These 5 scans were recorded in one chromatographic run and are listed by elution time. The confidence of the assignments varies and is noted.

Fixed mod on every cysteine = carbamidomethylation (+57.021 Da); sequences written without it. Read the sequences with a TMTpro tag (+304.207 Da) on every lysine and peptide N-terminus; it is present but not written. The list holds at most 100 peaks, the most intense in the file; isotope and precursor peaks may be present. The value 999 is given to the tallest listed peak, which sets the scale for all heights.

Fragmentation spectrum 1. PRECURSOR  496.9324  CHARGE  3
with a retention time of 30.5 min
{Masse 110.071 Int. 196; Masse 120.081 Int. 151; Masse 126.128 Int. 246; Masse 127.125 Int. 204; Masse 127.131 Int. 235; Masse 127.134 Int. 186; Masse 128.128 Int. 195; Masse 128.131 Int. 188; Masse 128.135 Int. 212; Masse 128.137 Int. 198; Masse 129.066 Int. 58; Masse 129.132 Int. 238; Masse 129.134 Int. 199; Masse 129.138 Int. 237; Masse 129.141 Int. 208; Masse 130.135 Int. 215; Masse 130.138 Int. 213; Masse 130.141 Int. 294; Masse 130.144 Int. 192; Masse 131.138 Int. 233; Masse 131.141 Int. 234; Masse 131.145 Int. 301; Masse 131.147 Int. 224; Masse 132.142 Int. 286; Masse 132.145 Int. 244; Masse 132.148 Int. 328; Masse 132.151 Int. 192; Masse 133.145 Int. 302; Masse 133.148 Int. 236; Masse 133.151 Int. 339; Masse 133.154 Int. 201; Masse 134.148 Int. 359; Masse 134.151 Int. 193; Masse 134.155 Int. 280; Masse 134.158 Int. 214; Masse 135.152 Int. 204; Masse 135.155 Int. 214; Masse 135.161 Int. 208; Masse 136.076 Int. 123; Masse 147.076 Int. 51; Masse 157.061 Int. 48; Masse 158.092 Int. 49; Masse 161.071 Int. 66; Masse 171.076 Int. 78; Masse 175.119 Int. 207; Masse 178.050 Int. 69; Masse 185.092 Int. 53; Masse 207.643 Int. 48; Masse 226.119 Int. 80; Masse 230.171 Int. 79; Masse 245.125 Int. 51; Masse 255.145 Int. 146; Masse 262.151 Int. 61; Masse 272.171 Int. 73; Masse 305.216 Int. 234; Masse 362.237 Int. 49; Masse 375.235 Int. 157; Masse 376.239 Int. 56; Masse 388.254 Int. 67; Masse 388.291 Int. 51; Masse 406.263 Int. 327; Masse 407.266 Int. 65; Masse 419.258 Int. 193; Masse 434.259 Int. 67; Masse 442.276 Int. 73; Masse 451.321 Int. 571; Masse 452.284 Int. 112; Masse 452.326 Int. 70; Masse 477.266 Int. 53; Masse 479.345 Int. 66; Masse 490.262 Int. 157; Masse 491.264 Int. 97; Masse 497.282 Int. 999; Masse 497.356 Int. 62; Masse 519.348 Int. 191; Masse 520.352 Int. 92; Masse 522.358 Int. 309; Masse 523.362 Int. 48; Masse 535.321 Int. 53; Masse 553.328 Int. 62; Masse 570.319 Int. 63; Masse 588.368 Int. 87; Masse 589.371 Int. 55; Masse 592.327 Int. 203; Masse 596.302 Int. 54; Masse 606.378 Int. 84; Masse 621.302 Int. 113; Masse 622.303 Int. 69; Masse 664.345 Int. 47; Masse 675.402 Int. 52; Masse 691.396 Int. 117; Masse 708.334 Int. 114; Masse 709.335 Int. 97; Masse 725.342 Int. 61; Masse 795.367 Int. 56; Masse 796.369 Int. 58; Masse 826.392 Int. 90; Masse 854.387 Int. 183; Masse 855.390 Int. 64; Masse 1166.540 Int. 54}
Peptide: TLSSSSMDLSR at M+1
Probability: 99%
Calculated monoisotopic mass: 1486.7622 Da | Protein match: Kinesin light chain 2 (KLC2, Q9H0B6)
Ions assigned: 134.148 = reporter ion | 133.151 = reporter ion | 132.148 = reporter ion | 406.263 = b(1) | 133.145 = reporter ion | 131.145 = reporter ion | 130.141 = reporter ion | 132.142 = reporter ion | 134.155 = reporter ion | 126.128 = reporter ion | 132.145 = reporter ion | 129.132 = reporter ion | 129.138 = reporter ion | 133.148 = reporter ion | 127.131 = reporter ion | 131.141 = reporter ion | 305.216 = cleaved tag | 131.138 = reporter ion | 131.147 = reporter ion | 130.135 = reporter ion | 134.158 = reporter ion | 135.155 = reporter ion | 130.138 = reporter ion | 128.135 = reporter ion | 129.141 = reporter ion | 135.161 = reporter ion | 175.119 = y(1) | 135.152 = reporter ion | 127.125 = reporter ion | 133.154 = reporter ion | 129.134 = reporter ion | 128.137 = reporter ion | 128.128 = reporter ion | 134.151 = reporter ion | 130.144 = reporter ion | 132.151 = reporter ion | 519.348 = b(2) | 128.131 = reporter ion | 127.134 = reporter ion | 490.262 = y(4) | 375.235 = y(3) | 708.334 = y(6) | 621.302 = y(5) | 491.264 = y(4)+i | 709.335 = y(6)+i | 520.352 = b(2)+i | 588.368 = b(3)-H2O | 606.378 = b(3) | 622.303 = y(5)+i | 407.266 = b(1)+i | 262.151 = y(2) | 796.369 = y(7)+i | 795.367 = y(7) | 376.239 = y(3)+i | 589.371 = b(3)-H2O+i | 675.402 = b(4)-H2O | 245.125 = y(2)-NH3 | 158.092 = y(1)-NH3

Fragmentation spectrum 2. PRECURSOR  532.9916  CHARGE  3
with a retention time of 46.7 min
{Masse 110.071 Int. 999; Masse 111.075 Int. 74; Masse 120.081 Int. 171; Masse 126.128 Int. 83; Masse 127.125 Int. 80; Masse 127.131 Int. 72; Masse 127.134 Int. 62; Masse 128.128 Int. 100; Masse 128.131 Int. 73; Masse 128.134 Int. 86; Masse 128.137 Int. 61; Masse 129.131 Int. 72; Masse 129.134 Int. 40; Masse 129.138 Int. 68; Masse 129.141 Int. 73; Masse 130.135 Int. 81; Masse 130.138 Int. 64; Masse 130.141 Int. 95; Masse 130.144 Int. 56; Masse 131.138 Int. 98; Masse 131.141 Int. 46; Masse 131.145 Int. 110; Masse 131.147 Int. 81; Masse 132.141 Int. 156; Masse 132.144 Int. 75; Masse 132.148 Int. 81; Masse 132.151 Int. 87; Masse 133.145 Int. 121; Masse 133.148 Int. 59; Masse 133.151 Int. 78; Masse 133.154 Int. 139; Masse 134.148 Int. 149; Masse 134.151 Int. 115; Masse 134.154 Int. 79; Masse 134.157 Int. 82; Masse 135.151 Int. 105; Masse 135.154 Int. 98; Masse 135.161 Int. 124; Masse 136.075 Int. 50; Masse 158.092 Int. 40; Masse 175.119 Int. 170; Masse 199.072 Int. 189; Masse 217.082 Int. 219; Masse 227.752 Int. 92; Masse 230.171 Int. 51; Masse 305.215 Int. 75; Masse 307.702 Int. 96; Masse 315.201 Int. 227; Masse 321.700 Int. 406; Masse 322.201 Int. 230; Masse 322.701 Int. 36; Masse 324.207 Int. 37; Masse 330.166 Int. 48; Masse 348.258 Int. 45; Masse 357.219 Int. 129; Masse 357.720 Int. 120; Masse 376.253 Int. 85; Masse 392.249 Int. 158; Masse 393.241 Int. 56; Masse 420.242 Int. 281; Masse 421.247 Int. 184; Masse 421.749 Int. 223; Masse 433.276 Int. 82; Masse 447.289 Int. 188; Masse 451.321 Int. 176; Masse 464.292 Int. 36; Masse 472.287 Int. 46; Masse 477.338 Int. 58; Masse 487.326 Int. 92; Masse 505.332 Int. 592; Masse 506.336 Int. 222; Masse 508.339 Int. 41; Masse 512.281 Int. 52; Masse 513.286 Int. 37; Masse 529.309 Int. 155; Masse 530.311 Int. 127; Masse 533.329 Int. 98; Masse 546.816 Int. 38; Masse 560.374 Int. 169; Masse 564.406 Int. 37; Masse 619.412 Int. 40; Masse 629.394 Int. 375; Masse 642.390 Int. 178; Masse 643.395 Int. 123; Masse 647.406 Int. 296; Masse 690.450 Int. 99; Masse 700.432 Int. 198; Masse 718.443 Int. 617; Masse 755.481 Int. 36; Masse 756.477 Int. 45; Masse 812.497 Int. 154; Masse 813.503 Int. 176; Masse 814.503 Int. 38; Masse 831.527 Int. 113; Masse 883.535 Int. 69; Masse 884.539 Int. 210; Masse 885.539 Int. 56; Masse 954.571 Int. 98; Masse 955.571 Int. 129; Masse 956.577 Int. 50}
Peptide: SLHAAGLLGPSLR at M+1
Probability: 99%
Calculated monoisotopic mass: 1594.9480 Da | Protein match: Espin (ESPN, B1AK53)
Ions assigned: 110.071 = immonium H | 505.332 = b(2) | 321.700 = b(3)²⁺ | 322.201 = b(3)²⁺+i | 506.336 = b(2)+i | 884.539 = y(9)+i | 642.390 = b(3) | 813.503 = y(8)+i | 175.119 = y(1) | 392.249 = b(1) | 132.141 = reporter ion | 529.309 = y(5) | 812.497 = y(8) | 134.148 = reporter ion | 133.154 = reporter ion | 955.571 = b(7)+i | 357.219 = b(4)²⁺ | 530.311 = y(5)+i | 135.161 = reporter ion | 643.395 = b(3)+i | 133.145 = reporter ion | 357.720 = b(4)²⁺+i | 134.151 = reporter ion | 131.145 = reporter ion | 135.151 = reporter ion | 128.128 = reporter ion | 131.138 = reporter ion | 954.571 = b(7) | 135.154 = reporter ion | 130.141 = reporter ion | 487.326 = b(2)-H2O | 132.151 = reporter ion | 128.134 = reporter ion | 126.128 = reporter ion | 134.157 = reporter ion | 132.148 = reporter ion | 131.147 = reporter ion | 130.135 = reporter ion | 127.125 = reporter ion | 134.154 = reporter ion | 133.151 = reporter ion | 305.215 = cleaved tag | 132.144 = reporter ion | 111.075 = immonium H+i | 128.131 = reporter ion | 129.141 = reporter ion | 129.131 = reporter ion | 127.131 = reporter ion | 883.535 = y(9) | 129.138 = reporter ion | 130.138 = reporter ion | 127.134 = reporter ion | 128.137 = reporter ion | 133.148 = reporter ion | 477.338 = a(2) | 130.144 = reporter ion | 885.539 = y(9)+2i | 512.281 = y(5)-NH3 | 956.577 = b(7)+2i | 131.141 = reporter ion | 472.287 = y(4) | 158.092 = y(1)-NH3 | 129.134 = reporter ion | 814.503 = y(8)+2i | 513.286 = y(5)-NH3+i | 755.481 = y(7) | 322.701 = b(3)²⁺+2i

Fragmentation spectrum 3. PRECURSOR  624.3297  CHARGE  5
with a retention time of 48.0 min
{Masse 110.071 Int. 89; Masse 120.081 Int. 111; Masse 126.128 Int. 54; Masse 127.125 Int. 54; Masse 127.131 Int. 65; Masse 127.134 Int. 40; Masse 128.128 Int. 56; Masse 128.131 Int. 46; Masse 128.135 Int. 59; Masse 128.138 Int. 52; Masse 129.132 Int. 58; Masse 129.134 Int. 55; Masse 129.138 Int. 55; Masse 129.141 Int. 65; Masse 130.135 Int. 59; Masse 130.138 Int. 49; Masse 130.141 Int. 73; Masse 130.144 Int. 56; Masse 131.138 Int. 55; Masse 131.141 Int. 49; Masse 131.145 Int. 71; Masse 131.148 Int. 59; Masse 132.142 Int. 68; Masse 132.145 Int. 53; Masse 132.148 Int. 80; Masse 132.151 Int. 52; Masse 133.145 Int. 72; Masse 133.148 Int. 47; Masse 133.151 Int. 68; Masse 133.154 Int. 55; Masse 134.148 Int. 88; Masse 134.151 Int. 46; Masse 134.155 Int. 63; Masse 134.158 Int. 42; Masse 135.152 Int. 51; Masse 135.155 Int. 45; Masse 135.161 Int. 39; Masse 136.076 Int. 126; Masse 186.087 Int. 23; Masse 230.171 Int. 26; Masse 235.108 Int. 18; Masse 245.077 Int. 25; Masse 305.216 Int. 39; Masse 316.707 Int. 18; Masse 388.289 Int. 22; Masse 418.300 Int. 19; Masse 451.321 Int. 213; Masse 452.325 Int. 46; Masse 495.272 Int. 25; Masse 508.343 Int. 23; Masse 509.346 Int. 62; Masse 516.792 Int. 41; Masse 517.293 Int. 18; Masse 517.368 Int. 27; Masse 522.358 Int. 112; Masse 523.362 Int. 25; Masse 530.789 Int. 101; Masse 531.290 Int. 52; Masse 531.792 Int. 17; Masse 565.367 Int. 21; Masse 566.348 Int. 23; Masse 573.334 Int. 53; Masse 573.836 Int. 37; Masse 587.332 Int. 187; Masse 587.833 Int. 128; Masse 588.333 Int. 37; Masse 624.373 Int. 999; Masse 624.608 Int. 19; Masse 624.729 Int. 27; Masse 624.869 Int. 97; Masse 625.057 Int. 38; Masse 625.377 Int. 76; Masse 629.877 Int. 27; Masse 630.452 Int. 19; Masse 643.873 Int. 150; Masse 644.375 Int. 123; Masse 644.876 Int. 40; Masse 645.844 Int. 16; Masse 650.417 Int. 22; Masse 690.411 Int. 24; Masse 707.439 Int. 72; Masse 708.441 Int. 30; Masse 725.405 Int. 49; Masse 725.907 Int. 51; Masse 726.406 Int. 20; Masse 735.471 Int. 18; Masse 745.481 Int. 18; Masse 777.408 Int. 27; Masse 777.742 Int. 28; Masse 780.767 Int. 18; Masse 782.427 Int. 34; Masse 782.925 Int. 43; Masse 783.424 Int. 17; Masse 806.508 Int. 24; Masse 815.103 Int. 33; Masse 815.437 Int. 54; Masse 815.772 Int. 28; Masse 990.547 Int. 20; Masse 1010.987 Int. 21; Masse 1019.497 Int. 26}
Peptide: TSRPENAIIYNN[Deamidated]NEDFQVGQAK
Probability: 55%
Could also be: TSRPENAIIYN[Deamidated]NNEDFQVGQAK - 35%; TSRPENAIIYNNN[Deamidated]EDFQVGQAK - 5%
The site of the modification is ambiguous.
Protein match: Transketolase (TKT, P29401)
Ions assigned (top candidate): 451.321 = y(1) | 587.332 = b(8)²⁺ | 643.873 = b(9)²⁺ | 587.833 = b(8)²⁺+i | 136.076 = immonium Y | 644.375 = b(9)²⁺+i | 522.358 = y(2) | 120.081 = immonium F | 530.789 = b(7)²⁺ | 134.148 = reporter ion | 132.148 = reporter ion | 130.141 = reporter ion | 133.145 = reporter ion | 707.439 = y(4) | 131.145 = reporter ion | 132.142 = reporter ion | 133.151 = reporter ion | 129.141 = reporter ion | 127.131 = reporter ion | 134.155 = reporter ion | 128.135 = reporter ion | 131.148 = reporter ion | 130.135 = reporter ion | 129.132 = reporter ion | 130.144 = reporter ion | 128.128 = reporter ion | 133.154 = reporter ion | 129.138 = reporter ion | 131.138 = reporter ion | 129.134 = reporter ion | 126.128 = reporter ion | 127.125 = reporter ion | 132.145 = reporter ion | 531.290 = b(7)²⁺+i | 132.151 = reporter ion | 128.138 = reporter ion | 135.152 = reporter ion | 725.907 = b(10)²⁺+i | 130.138 = reporter ion | 131.141 = reporter ion | 725.405 = b(10)²⁺ | 133.148 = reporter ion | 452.325 = y(1)+i | 134.151 = reporter ion | 128.131 = reporter ion | 135.155 = reporter ion | 782.925 = b(11)²⁺+i | 134.158 = reporter ion | 644.876 = b(9)²⁺+2i | 127.134 = reporter ion | 135.161 = reporter ion | 305.216 = cleaved tag | 588.333 = b(8)²⁺+2i | 782.427 = b(11)²⁺ | 708.441 = y(4)+i | 245.077 = int. ED | 495.272 = b(6)²⁺ | 523.362 = y(2)+i | 806.508 = y(5) | 690.411 = y(4)-NH3 | 186.087 = int. NA | 650.417 = y(3) | 726.406 = b(10)²⁺+2i | 783.424 = b(11)²⁺+2i | 531.792 = b(7)²⁺+2i

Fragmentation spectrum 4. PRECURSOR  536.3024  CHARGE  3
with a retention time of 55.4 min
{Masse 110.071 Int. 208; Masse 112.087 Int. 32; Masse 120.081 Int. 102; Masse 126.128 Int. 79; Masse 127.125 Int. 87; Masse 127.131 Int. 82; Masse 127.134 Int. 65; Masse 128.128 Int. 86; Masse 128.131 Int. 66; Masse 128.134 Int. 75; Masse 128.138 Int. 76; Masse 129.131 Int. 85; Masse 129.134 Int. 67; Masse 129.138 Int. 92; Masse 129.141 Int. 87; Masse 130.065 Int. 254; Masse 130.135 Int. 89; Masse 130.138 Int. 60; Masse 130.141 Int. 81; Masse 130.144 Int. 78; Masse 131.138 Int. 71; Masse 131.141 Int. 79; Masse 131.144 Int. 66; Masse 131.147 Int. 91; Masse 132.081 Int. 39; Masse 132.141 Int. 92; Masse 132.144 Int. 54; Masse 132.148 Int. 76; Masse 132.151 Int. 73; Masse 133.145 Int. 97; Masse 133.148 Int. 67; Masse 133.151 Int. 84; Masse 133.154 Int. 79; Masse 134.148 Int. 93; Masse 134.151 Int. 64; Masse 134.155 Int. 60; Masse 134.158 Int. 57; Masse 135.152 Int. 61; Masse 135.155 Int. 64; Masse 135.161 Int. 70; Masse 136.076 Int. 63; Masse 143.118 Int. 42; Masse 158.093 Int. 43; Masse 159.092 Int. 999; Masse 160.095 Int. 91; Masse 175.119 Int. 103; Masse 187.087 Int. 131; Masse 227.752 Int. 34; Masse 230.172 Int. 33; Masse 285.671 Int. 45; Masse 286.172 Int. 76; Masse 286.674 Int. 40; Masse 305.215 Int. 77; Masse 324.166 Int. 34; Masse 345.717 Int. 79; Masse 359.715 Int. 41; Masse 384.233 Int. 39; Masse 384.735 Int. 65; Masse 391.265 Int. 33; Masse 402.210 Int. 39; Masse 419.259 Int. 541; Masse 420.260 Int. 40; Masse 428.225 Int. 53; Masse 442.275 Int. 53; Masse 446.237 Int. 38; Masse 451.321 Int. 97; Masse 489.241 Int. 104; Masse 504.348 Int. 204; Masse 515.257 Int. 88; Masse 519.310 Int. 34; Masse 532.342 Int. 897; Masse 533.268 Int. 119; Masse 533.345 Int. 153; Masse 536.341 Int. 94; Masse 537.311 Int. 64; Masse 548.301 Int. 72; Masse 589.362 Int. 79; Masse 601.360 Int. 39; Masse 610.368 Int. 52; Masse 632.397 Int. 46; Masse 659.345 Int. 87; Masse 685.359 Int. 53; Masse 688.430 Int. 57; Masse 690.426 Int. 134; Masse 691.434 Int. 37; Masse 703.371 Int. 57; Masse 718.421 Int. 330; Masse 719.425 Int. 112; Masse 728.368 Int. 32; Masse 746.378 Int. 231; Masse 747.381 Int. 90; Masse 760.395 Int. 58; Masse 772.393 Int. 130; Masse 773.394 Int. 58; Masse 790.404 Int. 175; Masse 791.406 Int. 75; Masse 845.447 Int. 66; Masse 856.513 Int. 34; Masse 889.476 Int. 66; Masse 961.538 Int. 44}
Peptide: NLWVSGLSSTT[Dehydrated]R
Probability: 40%
Could also be: NLWVSGLSST[Dehydrated]TR - 40%; NLWVSGLSS[Dehydrated]TTR - 5%
The site of the modification is ambiguous.
Protein match: Scaffold attachment factor B2 (SAFB2, Q14151)
Ions assigned (top candidate): 159.092 = immonium W | 532.342 = b(2) | 419.259 = b(1) | 718.421 = b(3) | 504.348 = a(2) | 790.404 = y(8) | 533.345 = b(2)+i | 690.426 = a(3) | 772.393 = y(8)-H2O | 533.268 = y(5) | 719.425 = b(3)+i | 175.119 = y(1) | 133.145 = reporter ion | 134.148 = reporter ion | 132.141 = reporter ion | 129.138 = reporter ion | 160.095 = immonium W+i | 131.147 = reporter ion | 130.135 = reporter ion | 515.257 = y(5)-H2O | 127.125 = reporter ion | 129.141 = reporter ion | 128.128 = reporter ion | 129.131 = reporter ion | 133.151 = reporter ion | 127.131 = reporter ion | 130.141 = reporter ion | 133.154 = reporter ion | 131.141 = reporter ion | 126.128 = reporter ion | 130.144 = reporter ion | 305.215 = cleaved tag | 128.138 = reporter ion | 132.148 = reporter ion | 791.406 = y(8)+i | 128.134 = reporter ion | 132.151 = reporter ion | 131.138 = reporter ion | 135.161 = reporter ion | 133.148 = reporter ion | 129.134 = reporter ion | 131.144 = reporter ion | 128.131 = reporter ion | 889.476 = y(9) | 127.134 = reporter ion | 135.155 = reporter ion | 134.151 = reporter ion | 135.152 = reporter ion | 130.138 = reporter ion | 134.155 = reporter ion | 773.394 = y(8)-H2O+i | 703.371 = y(7) | 134.158 = reporter ion | 132.144 = reporter ion | 428.225 = y(4)-H2O | 685.359 = y(7)-H2O | 961.538 = b(6) | 158.093 = y(1)-NH3 | 420.260 = b(1)+i | 446.237 = y(4) | 691.434 = a(3)+i | 391.265 = a(1) | 112.087 = immonium R-NH3

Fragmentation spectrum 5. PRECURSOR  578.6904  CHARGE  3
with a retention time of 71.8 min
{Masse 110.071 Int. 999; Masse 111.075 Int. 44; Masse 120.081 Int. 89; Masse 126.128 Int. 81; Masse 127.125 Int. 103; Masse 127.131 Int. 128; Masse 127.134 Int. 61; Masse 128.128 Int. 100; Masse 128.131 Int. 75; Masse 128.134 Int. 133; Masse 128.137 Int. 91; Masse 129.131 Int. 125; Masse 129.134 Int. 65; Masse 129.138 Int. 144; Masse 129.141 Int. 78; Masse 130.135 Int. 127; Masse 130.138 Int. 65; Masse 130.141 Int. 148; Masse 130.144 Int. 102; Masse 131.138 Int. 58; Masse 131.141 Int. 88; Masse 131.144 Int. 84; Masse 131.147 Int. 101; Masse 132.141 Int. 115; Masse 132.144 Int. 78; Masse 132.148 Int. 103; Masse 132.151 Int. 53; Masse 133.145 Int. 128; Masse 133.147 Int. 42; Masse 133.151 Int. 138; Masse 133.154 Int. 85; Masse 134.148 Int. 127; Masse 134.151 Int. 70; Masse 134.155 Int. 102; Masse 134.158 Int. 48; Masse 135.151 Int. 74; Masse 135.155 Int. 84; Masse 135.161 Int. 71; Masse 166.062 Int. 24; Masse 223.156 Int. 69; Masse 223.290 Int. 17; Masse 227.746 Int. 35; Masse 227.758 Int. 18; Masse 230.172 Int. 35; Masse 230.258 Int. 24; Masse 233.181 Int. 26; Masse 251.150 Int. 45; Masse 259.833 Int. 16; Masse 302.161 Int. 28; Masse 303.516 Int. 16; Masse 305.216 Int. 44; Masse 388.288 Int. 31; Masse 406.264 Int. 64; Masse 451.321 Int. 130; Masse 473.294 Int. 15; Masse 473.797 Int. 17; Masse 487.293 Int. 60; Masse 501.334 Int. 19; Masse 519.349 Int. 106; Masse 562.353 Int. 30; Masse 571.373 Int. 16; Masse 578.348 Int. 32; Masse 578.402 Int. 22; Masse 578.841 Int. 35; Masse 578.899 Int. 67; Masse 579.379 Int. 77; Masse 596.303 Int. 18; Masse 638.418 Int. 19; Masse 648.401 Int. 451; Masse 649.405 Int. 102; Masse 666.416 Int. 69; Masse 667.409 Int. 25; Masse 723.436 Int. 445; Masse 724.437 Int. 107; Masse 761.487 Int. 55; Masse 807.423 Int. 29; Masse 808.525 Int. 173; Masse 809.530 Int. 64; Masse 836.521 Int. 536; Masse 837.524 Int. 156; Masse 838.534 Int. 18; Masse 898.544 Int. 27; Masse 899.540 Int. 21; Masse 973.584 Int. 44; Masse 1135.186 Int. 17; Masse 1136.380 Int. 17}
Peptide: TLFGLHLS[Dehydrated]QK
Probability: 90%
Calculated monoisotopic mass: 1733.0485 Da | Protein match: Bifunctional purine biosynthesis protein ATIC (ATIC, P31939)
Ions assigned: 110.071 = immonium H | 836.521 = b(5) | 648.401 = y(3) | 723.436 = b(4) | 808.525 = a(5) | 837.524 = b(5)+i | 130.141 = reporter ion | 129.138 = reporter ion | 133.151 = reporter ion | 128.134 = reporter ion | 451.321 = y(1) | 133.145 = reporter ion | 127.131 = reporter ion | 134.148 = reporter ion | 130.135 = reporter ion | 129.131 = reporter ion | 132.141 = reporter ion | 724.437 = b(4)+i | 519.349 = b(2) | 127.125 = reporter ion | 132.148 = reporter ion | 134.155 = reporter ion | 130.144 = reporter ion | 649.405 = y(3)+i | 131.147 = reporter ion | 128.128 = reporter ion | 128.137 = reporter ion | 120.081 = immonium F | 131.141 = reporter ion | 133.154 = reporter ion | 135.155 = reporter ion | 131.144 = reporter ion | 126.128 = reporter ion | 129.141 = reporter ion | 132.144 = reporter ion | 128.131 = reporter ion | 135.151 = reporter ion | 135.161 = reporter ion | 134.151 = reporter ion | 223.156 = int. LH-CO | 666.416 = b(3) | 130.138 = reporter ion | 129.134 = reporter ion | 406.264 = b(1) | 809.530 = a(5)+i | 127.134 = reporter ion | 487.293 = b(6)²⁺ | 131.138 = reporter ion | 761.487 = y(4) | 132.151 = reporter ion | 134.158 = reporter ion | 251.150 = int. LH | 305.216 = cleaved tag | 973.584 = b(6) | 111.075 = immonium H+i | 133.147 = reporter ion | 562.353 = y(2)-NH3 | 898.544 = y(5) | 899.540 = y(5)+i | 638.418 = a(3) | 501.334 = b(2)-H2O | 838.534 = b(5)+2i

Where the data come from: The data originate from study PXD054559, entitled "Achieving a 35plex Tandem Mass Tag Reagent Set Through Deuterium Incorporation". The origin of the sample is Homo sapiens. Experimental condition: material: cells. Digestion: trypsin. Fragmentation type: HCD.